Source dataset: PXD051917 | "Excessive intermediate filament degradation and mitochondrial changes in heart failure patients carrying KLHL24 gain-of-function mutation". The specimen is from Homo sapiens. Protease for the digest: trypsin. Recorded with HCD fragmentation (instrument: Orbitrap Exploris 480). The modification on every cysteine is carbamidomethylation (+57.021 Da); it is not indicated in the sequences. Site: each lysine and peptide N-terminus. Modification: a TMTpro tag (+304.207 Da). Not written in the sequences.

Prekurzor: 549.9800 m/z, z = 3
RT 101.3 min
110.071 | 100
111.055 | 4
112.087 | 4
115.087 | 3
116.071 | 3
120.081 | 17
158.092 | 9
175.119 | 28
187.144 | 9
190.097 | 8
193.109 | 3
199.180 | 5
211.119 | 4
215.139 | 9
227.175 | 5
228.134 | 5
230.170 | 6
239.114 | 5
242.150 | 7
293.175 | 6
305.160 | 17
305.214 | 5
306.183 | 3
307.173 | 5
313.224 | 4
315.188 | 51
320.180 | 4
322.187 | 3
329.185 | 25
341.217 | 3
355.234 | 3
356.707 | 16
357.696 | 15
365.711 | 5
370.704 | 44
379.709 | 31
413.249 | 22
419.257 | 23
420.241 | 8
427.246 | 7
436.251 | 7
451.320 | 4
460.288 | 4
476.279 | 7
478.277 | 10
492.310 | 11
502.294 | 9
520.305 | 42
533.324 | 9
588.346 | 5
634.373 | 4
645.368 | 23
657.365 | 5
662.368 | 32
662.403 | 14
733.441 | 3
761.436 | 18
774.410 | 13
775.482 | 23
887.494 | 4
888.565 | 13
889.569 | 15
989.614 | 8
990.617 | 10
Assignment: DLEVLEGGAATLR
Match confidence: 99%
Formula: C65[13C]7H123N17[15N]2O24
Calculated mass: 1646.9164 Da
Intensity explained: 20%
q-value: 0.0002
Source protein: Obscurin (OBSCN, Q5VST9)
Position in protein: 3193-3205
Protein's organism: Homo sapiens
Stretches of unproven order: G8-A9, A10-L12
Ions assigned:
112.087 imm(R-NH3)
158.092 y(1)-NH3
175.119 y(1)
305.214 intact tag
420.241 b(1)
460.288 y(4)
533.324 b(2)
588.346 y(6)
634.373 a(3)
645.368 y(7)
662.368 b(3)
733.441 a(4)
761.436 b(4)
774.410 y(8)
887.494 y(9)